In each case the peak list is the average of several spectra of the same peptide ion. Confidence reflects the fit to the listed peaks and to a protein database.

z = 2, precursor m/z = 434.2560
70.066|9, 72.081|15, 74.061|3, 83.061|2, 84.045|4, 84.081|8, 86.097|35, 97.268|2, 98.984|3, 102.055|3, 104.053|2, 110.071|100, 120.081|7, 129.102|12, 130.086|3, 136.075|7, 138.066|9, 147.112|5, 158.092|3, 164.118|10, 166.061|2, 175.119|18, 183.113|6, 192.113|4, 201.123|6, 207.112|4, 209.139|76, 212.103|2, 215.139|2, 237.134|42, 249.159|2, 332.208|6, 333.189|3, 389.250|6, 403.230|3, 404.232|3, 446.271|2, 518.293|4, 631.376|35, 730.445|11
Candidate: HVLETIR
Confidence: 50%
Next best: HVLETLR 50%
Labelled peaks under the best match:
70.066|9 [?], 72.081|15 [immonium V], 74.061|3 [immonium T], 83.061|2 [?], 84.045|4 [immonium E-18], 84.081|8 [?], 86.097|35 [immonium L/I], 97.268|2 [?], 98.984|3 [?], 102.055|3 [immonium E], 104.053|2 [?], 110.071|100 [immonium H], 120.081|7 [?], 129.102|12 [?], 130.086|3 [?], 136.075|7 [?], 138.066|9 [?], 147.112|5 [?], 158.092|3 [y(1)-17], 164.118|10 [?], 166.061|2 [?], 175.119|18 [y(1)], 183.113|6 [?], 192.113|4 [?], 201.123|6 [?], 207.112|4 [?], 209.139|76 [a(2)], 212.103|2 [?], 215.139|2 [internal TI], 237.134|42 [b(2)], 249.159|2 [?], 332.208|6 [b(3)-18], 333.189|3 [?], 389.250|6 [y(3)], 403.230|3 [?], 404.232|3 [?], 446.271|2 [?], 518.293|4 [y(4)], 631.376|35 [y(5)], 730.445|11 [y(6)]

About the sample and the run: The sample was taken from Escherichia coli. The technique used to fragment the peptides was HCD.